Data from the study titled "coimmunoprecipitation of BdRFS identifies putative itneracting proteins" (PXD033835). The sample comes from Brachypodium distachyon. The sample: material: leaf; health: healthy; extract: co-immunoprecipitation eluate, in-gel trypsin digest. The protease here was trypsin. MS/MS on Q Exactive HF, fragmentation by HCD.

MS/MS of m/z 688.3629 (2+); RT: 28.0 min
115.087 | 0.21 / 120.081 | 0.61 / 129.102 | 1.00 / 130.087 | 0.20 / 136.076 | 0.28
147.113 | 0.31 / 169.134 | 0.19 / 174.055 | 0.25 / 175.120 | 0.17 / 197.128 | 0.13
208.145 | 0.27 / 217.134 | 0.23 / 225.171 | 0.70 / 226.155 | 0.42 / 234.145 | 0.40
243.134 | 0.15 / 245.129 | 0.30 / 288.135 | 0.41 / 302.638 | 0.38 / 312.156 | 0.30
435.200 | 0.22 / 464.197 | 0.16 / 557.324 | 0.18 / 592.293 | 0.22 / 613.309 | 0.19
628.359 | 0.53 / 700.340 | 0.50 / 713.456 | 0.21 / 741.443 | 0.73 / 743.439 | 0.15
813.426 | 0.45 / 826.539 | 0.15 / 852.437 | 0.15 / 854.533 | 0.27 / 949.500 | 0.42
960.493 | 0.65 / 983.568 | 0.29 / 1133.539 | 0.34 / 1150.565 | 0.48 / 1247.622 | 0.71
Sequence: KPW(+3.99)FLSFSFGR 0.90
Backbone bonds with an ion: 7 of 10
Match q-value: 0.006
From protein: Fructose-bisphosphate aldolase (LOC100825584, I1HUD0)
Position in protein: 288-298
Neutral mass: 1374.711 Da
Stretches of unproven order: F7-G10
Annotation: imm(F) = 120.08, y1 = 175.12, b2-H2O = 208.15, b2 = 226.16, internal PW(+3.99)F = 435.20, y5 = 613.31, y6 = 700.34, y7 = 813.43, y8 = 960.49, y9-NH3 = 1133.54, y9 = 1150.57, y10 = 1247.62